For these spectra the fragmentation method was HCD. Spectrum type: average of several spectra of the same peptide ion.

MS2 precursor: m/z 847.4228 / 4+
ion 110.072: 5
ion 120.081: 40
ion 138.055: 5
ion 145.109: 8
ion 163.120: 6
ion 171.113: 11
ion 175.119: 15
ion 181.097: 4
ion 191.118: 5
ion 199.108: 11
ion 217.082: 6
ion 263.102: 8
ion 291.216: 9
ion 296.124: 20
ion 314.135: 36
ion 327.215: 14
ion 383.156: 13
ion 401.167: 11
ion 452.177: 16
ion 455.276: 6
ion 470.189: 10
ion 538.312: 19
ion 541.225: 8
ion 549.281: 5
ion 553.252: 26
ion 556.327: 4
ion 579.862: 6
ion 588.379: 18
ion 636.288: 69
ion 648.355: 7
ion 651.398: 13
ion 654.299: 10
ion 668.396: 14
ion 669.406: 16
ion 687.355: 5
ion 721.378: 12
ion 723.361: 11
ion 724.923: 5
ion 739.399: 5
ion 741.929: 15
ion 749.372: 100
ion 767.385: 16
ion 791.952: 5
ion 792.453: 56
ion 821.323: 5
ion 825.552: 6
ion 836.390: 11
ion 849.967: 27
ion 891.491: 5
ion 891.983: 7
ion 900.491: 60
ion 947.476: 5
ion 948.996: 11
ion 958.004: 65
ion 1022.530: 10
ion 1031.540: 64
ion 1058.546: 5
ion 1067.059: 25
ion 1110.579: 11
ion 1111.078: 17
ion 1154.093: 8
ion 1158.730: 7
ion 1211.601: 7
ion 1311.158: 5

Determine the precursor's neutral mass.
Take the m/z, subtract 1.00728, multiply what remains by 4, and you get 3385.662 Da.

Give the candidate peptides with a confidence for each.
[iTRAQ4plex]-S[Phospho]LQTLPTDSSAFDTDTFC[Carbamidomethyl]PPRPK[iTRAQ4plex]PLAR
Confidence: 99%
Other contenders: -

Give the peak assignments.
120.08 is immonium F; 145.11 is intact tag; 171.11 is int PT-28; 175.12 is y1; 181.10 is int PT-18; 199.11 is int PT; 217.08 is int TD; 263.10 is int FD; 296.12 is int PTD-18; 314.14 is int PTD; 327.22 is b2-98; 401.17 is int PTDS; 455.28 is b3-98; 553.25 is b3; 556.33 is b4-98; 579.86 is y9-17^2+; 588.38 is y9^2+; 636.29 is b4-18; 654.30 is b4; 668.40 is y10^2+; 669.41 is b5-98; 739.40 is a5; 741.93 is y11^2+; 749.37 is b5-18; 767.39 is b5; 792.45 is y12^2+; 825.55 is y6; 849.97 is y13^2+; 891.49 is y14-18^2+; 891.98 is y14-17^2+; 900.49 is y14^2+; 947.48 is b7-18; 949.00 is y15-18^2+; 958.00 is y15^2+; 1022.53 is y16-18^2+; 1031.54 is y16^2+; 1058.55 is y17-17^2+; 1067.06 is y17^2+; 1110.58 is y18^2+; 1111.08 is y18^2+ isotope; 1154.09 is y19^2+; 1158.73 is y9-17; 1211.60 is y20^2+

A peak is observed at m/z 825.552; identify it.
m/z 825.552 is y6: the last 6 residues (PKPLAR), charge 1+.

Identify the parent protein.
Mitochondrial dynamics protein MID51 (Mief1, Q8BGV8), residues 94 to 120.

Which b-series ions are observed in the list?
b3, b4 and b5.

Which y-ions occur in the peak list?
y1, y6, y9, y10, y11, y12, y13, y14, y15, y16, y17, y18, y19 and y20.